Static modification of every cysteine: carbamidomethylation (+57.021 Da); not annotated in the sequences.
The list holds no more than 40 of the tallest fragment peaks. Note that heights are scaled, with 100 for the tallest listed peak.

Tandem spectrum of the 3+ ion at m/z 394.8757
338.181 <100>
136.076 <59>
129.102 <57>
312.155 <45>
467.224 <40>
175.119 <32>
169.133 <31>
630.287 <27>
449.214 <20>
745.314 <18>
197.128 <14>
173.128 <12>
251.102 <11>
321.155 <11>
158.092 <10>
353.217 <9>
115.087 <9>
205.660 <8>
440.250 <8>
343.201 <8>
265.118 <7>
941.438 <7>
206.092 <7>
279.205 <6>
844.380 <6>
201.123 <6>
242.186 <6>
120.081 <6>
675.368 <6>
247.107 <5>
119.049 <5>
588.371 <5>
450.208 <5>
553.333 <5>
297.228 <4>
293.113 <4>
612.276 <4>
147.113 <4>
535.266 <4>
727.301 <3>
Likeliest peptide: LKPVDYEYR
ID confidence: near certain
Other candidates: -
Modifications: none | Molecular formula: C55H83N13O16 | Calculated mass: 1181.6081 Da | Error: -2.4 ppm | Share of listed intensity explained: 73% | Cleavages seen: 8 of 8 | Protein: Mitogen-activated protein kinase kinase kinase 14 (MAP3K14, Q99558) | Position in protein: 386-394 | Precursor neutral mass: 1181.605 Da | Residues the ladder does not order: none
Identified fragments:
136.08: imm Y
158.09: y1-NH3
169.13: internal PV-CO
175.12: y1
197.13: internal PV
242.19: b2
265.12: internal YE-CO
293.11: internal YE
312.16: internal PVD
321.16: y2-NH3
338.18: y2
440.25: internal KPVD
449.21: y3-H2O
467.22: y3
535.27: y8++
553.33: b5
612.28: y4-H2O
630.29: y4
727.30: y5-H2O
745.31: y5
844.38: y6
941.44: y7

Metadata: This one is from Homo sapiens. Protease used: trypsin. Precursors were fragmented using HCD.